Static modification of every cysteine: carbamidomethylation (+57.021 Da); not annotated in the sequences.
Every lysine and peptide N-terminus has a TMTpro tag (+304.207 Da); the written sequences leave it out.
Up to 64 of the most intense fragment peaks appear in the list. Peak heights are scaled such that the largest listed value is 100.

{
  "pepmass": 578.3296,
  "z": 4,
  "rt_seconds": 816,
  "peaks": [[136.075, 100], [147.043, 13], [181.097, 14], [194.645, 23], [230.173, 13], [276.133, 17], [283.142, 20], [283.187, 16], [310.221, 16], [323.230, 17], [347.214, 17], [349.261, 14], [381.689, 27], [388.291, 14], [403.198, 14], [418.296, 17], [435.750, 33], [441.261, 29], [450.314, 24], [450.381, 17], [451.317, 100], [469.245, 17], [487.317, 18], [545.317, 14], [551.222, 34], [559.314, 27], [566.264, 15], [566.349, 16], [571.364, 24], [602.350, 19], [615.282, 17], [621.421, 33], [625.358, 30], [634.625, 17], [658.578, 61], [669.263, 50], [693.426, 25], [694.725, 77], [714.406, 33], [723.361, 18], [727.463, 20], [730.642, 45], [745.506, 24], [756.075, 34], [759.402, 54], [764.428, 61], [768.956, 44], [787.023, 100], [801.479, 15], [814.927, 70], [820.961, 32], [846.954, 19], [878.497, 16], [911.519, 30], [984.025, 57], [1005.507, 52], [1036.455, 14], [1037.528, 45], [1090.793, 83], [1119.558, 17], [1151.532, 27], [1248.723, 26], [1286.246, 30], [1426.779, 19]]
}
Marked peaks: 136.075 is Imm-Y, 418.296 is b1, 451.317 is y1, 621.421 is y3, 693.426 is b3, 878.497 is b5, 1248.723 is b9
Call: LFQGQLSGLYYDGLK (fairly high, 90%)
Calculated monoisotopic mass: 2309.2917 Da
Precursor mass error: -1.0 ppm
Intensity explained: 16%
Protein: Neurexin-3 (NRXN3, Q9Y4C0)
Protein positions: 1228-1242
Protein's organism: Homo sapiens

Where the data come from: The biological source of the sample is Homo sapiens. Recorded for this sample: run type: fraction series; material: spinal cord tissue; extract: high-pH reversed-phase peptide fraction; fraction: 28. Enzyme: trypsin. The measurements used Orbitrap Astral as the mass spectrometer and HCD for fragmentation.